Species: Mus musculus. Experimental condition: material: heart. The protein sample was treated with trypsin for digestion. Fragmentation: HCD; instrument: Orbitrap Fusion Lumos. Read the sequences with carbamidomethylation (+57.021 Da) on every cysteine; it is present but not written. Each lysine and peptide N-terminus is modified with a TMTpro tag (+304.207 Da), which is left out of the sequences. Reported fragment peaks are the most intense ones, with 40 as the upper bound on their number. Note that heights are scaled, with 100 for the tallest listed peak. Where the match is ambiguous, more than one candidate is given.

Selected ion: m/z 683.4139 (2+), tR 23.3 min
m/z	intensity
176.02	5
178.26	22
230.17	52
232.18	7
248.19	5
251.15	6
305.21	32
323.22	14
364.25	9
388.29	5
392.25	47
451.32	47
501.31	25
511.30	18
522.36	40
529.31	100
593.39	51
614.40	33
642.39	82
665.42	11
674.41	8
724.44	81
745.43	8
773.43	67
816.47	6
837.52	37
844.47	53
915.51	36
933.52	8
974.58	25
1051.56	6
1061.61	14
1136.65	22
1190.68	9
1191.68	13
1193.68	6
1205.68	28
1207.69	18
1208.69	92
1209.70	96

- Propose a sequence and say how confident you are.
  - SHIMAAK [99%]

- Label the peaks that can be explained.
  internal-HI at 251.15, whole tag at 305.21, a1+ at 364.25, b1+ at 392.25, y1+ at 451.32, a2+ at 501.31, b2-H2O+ at 511.30, y2+ at 522.36, b2+ at 529.31, y3+ at 593.39, a3+ at 614.40, b3+ at 642.39, precursor-H2O++ at 674.41, y4+ at 724.44, a4+ at 745.43, b4+ at 773.43, a5+ at 816.47, y5+ at 837.52, b5+ at 844.47, b6+ at 915.51, y6+ at 974.58

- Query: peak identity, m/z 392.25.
  m/z 392.25 is assigned as b1+, that is, the first residue (S), charge 1+.

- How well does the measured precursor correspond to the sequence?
  Calc. m/z 683.4120, error +2.7 ppm.